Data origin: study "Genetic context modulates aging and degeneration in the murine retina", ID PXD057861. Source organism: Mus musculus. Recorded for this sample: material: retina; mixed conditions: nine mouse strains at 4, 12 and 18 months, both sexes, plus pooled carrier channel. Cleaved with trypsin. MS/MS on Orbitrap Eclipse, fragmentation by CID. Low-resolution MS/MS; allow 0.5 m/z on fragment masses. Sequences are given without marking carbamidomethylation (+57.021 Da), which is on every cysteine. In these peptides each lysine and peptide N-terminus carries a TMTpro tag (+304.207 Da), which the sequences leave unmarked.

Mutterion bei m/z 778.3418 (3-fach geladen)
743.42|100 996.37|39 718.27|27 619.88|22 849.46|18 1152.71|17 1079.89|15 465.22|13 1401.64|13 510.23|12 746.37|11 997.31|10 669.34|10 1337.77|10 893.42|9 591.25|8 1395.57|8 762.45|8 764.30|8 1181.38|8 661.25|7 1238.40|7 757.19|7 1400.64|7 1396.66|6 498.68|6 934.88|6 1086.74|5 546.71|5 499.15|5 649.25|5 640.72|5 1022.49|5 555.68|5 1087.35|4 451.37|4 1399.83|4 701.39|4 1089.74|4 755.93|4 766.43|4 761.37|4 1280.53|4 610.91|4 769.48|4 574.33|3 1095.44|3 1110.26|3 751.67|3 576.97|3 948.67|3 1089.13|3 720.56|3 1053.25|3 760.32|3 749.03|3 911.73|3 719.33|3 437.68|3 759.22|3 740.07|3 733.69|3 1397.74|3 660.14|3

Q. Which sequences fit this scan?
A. CPSDECGAGVFMGSHFDR (prob. 99%)

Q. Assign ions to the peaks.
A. 465.22 (b_1) | 574.33 (y_4) | 576.97 (y_10^2) | 591.25 (y_16^3 or b_8^2) | 619.88 (b_9^2) | 640.72 (y_12^2) | 649.25 (b_3) | 661.25 (y_5) | 669.34 (b_10^2) | 718.27 (y_6) | 719.33 (y_6+i) | 746.37 (b_4-H2O) | 764.30 (b_4) | 849.46 (y_7) | 893.42 (b_5) | 934.88 (y_17^2) | 996.37 (y_8) | 997.31 (y_8+i) | 1022.49 (b_16^2) | 1053.25 (b_6) | 1079.89 (b_17^2) | 1095.44 (y_9) | 1110.26 (b_7) | 1152.71 (y_10) | 1181.38 (b_8) | 1238.40 (b_9) | 1280.53 (y_12) | 1337.77 (b_10)